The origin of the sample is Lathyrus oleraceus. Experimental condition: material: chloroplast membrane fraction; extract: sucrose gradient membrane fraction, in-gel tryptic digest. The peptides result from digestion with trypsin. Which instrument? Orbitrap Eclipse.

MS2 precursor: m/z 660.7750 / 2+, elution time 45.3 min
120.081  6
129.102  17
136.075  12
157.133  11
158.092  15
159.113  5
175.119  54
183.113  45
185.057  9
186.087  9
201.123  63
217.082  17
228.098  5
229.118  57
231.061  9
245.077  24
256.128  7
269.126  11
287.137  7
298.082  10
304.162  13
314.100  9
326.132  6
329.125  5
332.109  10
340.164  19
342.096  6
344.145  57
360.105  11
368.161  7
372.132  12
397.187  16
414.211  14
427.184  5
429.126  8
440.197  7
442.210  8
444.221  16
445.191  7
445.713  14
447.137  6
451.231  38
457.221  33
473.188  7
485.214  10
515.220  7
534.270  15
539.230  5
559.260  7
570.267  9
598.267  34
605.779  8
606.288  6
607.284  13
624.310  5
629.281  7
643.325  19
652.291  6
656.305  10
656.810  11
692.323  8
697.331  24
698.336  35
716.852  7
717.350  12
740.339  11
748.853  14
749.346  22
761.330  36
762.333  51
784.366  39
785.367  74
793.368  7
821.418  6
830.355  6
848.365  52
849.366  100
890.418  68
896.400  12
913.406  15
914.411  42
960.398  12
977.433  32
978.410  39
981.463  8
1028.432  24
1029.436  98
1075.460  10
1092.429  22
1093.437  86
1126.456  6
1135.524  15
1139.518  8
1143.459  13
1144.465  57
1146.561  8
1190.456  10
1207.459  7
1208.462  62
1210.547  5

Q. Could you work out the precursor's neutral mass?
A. That works out to 1319.535 Da: (m/z − 1.00728) × 2.

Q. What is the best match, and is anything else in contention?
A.
1) LDDESYM[+15.9949]FER [0.99]

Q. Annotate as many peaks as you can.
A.
120.081,imm. F
136.075,imm. Y
158.092,y1-NH3
175.119,y1
201.123,a2
229.118,b2
287.137,y2-NH3
304.162,y2
314.100,int(DES-H2O)
326.132,b3-H2O
332.109,int(DES)
342.096,int(DDE-H2O)
344.145,b3
360.105,int(DDE)
445.191,a4
447.137,int(DDES)
451.231,y3
473.188,b4
534.270,y4-CH4SO
598.267,y4
697.331,y5-CH4SO
761.330,y5
784.366,y6-CH4SO
830.355,y6-H2O
848.365,y6
913.406,y7-CH4SO
1028.432,y8-CH4SO
1092.429,y8
1143.459,y9-CH4SO
1207.459,y9

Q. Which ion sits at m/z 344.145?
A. m/z 344.145 is b3: the first 3 residues (LDD), charge 1+.

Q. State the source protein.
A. Inactive ATP-dependent zinc metalloprotease FTSHI 1 (KIW84_070709, A0A9D4VH19, Pisum sativum), residues 718 to 727.